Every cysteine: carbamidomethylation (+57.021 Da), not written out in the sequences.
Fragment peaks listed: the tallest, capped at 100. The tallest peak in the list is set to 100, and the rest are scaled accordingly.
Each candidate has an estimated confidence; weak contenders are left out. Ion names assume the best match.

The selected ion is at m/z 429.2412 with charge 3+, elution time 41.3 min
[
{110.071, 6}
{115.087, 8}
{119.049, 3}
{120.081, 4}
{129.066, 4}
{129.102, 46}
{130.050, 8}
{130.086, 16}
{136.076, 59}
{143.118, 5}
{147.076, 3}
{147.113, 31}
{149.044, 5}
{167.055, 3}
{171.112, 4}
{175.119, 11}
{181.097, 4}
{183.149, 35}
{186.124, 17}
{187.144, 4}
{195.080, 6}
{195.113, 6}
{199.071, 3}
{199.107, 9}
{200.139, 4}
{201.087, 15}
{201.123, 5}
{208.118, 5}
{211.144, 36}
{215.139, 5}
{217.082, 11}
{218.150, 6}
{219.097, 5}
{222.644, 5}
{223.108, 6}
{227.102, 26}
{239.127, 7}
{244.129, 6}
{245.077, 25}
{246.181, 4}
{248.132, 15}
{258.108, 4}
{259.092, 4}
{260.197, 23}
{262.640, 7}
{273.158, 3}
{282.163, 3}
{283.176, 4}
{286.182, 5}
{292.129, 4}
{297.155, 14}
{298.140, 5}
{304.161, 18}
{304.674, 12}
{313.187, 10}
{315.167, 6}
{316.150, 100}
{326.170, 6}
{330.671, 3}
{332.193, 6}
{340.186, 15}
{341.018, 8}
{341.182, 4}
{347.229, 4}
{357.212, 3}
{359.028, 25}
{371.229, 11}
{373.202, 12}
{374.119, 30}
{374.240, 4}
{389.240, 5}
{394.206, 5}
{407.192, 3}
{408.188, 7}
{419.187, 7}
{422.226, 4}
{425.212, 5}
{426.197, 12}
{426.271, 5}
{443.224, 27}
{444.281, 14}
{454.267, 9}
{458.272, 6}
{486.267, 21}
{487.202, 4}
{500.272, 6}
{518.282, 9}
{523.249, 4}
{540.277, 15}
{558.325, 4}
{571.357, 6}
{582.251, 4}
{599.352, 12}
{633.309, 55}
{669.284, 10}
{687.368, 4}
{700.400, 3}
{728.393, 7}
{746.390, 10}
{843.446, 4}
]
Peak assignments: 129.102: y1-18 | 147.113: y1 | 486.267: b4 | 130.086: y1-17 | 444.281: y4 | 599.352: b5 | 728.393: b6 | 571.357: a5 | 458.272: a4 | 222.644: y4^2 | 426.271: y4-18 | 347.229: y3 | 246.181: y2 | 687.368: y6 | 558.325: y5 | 700.400: a6
Candidates:
* IRDTLENPTVK	90%
Formula: C55H96N16O19
Calculated mass: 1284.7038 Da
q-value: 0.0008
Source protein: Retinal-specific phospholipid-transporting ATPase ABCA4 (ABCA4, F1MWM0)
Protein's organism: Bos taurus
Observed mass: 1284.702 Da
Cleavage: one end was not made by the enzyme

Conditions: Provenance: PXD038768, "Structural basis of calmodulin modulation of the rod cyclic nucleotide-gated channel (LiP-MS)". Species sampled: Bos taurus. Limited proteolysis coupled to mass spectrometry (LiP-MS) was used to map structural changes in the rod cyclic nucleotide-gated channel when it binds calmodulin, directly in native bovine rod outer segment membranes. Membrane suspensions were incubated with increasing amounts of calmodulin (0-3 ug) and briefly digested with proteinase K (LiP), or mock-treated with water as trypsin-only controls, in quadruplicates. Rod outer segments in LiP buffer, calmodulin titration, 5 min proteinase K or water, boiled, deoxycholate, TCEP/iodoacetamide, trypsin/Lys-C, C18 cleanup; Easy-nLC 1200 C18 120 min gradient, Orbitrap Exploris 480, 41-window DIA; pooled DDA for library. The sample: material: rod outer segment membranes. The proteins underwent trypsin digestion. These are HCD spectra acquired on Orbitrap Exploris 480.